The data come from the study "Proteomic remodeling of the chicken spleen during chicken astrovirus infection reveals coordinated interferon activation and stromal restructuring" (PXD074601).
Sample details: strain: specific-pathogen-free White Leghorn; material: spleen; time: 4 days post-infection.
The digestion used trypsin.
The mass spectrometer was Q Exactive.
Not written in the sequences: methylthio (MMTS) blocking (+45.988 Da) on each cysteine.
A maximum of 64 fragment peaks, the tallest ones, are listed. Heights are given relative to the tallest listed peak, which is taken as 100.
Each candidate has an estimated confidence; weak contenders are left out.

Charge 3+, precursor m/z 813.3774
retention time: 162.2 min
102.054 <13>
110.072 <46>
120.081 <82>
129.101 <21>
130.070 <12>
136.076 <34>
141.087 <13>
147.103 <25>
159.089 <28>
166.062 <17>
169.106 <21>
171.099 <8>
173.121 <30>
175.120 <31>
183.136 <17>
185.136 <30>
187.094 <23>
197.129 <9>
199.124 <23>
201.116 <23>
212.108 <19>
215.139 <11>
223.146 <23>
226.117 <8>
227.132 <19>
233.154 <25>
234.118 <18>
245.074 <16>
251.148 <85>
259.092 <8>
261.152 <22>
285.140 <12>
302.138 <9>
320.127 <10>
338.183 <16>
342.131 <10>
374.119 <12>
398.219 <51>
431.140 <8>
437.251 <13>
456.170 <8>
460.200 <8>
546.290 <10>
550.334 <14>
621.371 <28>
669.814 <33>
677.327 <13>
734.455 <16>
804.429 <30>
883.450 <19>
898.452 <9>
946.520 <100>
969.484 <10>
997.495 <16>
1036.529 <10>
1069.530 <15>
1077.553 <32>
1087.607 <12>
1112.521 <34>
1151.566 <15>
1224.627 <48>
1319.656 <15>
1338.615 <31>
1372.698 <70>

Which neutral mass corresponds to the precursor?
Taking the proton mass 1.00728 off the m/z and then multiplying by 3 gives 2437.110 Da.

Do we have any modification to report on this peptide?
Negative.

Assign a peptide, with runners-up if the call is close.
GEDEELLTVNPEDNCLALVYR
How sure: high, 99%

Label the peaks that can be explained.
  102.054 imm. E
  136.076 imm. Y
  175.120 y1+
  338.183 y2+
  431.140 b4+
  437.251 y3+
  550.334 y4+
  621.371 y5+
  669.814 y11++
  734.455 y6+
  883.450 y7+
  997.495 y8+
  1112.521 y9+
  1338.615 y11+

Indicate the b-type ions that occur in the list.
b4.

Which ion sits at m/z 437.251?
The ion y3+ gives the peak at m/z 437.251; it corresponds to the last 3 residues (VYR), charge 1+.

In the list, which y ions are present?
y1, y2, y3, y4, y5, y6, y7, y8, y9 and y11.